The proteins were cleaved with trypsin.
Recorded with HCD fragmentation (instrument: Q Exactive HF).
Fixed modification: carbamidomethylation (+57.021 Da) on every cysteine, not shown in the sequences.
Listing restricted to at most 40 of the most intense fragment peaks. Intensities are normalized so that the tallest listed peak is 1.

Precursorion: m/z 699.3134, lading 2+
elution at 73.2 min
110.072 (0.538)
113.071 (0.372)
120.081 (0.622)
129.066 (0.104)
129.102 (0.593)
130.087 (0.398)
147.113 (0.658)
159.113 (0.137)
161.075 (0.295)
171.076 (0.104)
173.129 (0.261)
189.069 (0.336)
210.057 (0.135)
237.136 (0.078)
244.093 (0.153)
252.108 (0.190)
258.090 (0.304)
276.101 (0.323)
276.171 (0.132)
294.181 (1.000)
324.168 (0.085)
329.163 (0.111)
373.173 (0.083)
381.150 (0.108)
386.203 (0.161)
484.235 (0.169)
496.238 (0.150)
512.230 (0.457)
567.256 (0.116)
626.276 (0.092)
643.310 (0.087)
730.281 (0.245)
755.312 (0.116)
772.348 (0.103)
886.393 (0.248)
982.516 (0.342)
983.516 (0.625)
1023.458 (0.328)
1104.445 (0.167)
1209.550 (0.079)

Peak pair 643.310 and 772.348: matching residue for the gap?
Taking the difference yields 129.038, in agreement with glutamate (E), residue mass 129.043.

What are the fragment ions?
110.072 → immonium H
120.081 → immonium F
129.102 → y1-H2O
130.087 → y1-NH3
147.113 → y1
161.075 → a2
189.069 → b2
237.136 → internal-VH
244.093 → internal-NE
252.108 → internal-HN
258.090 → b3-H2O
276.101 → b3
276.171 → y2-H2O
294.181 → y2
324.168 → internal-SVH
381.150 → internal-HNE
484.235 → a5
496.238 → y4
512.230 → b5
626.276 → b6
643.310 → y5
755.312 → b7
772.348 → y6
886.393 → y7
1023.458 → y8
1104.445 → b10
1209.550 → y10

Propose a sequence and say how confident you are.
1. GMSVHNEFSDFK	99%

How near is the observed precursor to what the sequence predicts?
Error in ppm: +2.9 (calculated m/z 699.3114).

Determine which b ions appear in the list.
b2, b3, b5, b6, b7 and b10.

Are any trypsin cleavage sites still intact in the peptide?
It has none.